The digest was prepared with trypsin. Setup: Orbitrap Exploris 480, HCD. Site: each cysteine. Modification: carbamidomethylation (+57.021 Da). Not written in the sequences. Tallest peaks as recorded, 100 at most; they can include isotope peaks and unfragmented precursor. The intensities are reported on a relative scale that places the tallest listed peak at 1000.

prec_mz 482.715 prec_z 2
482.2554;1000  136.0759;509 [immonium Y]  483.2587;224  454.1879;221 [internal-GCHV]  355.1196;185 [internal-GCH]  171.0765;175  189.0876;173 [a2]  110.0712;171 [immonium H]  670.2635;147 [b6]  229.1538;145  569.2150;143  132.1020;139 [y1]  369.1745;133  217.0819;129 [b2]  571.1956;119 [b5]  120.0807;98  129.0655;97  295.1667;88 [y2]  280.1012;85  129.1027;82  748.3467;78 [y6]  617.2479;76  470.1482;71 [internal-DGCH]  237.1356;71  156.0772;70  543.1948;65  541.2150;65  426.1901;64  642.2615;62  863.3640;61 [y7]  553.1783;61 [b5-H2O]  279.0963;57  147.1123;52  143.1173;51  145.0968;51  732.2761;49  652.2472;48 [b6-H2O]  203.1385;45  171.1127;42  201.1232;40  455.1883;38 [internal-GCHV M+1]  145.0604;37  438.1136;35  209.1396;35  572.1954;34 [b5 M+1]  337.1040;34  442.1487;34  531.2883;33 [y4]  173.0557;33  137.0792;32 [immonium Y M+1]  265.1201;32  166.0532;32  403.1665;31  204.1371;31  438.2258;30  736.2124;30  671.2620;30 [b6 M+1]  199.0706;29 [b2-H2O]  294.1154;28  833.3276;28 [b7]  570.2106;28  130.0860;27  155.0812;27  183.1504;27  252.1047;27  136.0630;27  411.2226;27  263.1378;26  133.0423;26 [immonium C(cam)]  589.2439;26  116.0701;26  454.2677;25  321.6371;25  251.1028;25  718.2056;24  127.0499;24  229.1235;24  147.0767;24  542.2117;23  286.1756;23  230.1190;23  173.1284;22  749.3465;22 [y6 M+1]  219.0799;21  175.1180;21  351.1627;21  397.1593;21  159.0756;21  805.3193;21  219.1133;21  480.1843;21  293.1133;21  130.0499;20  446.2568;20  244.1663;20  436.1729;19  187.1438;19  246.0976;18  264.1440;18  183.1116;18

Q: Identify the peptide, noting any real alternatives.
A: TDGCHVYL (secure)

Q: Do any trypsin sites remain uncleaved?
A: Missed sites: 0.

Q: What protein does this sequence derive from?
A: Adenylyl cyclase-associated protein (cap1, Q6YBS2), residues 401 to 408.

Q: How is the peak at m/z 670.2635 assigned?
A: What appears at m/z 670.2635 is b6, namely the first 6 residues (TDGCHV), charge 1+.

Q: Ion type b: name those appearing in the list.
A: b2, b5, b6 and b7.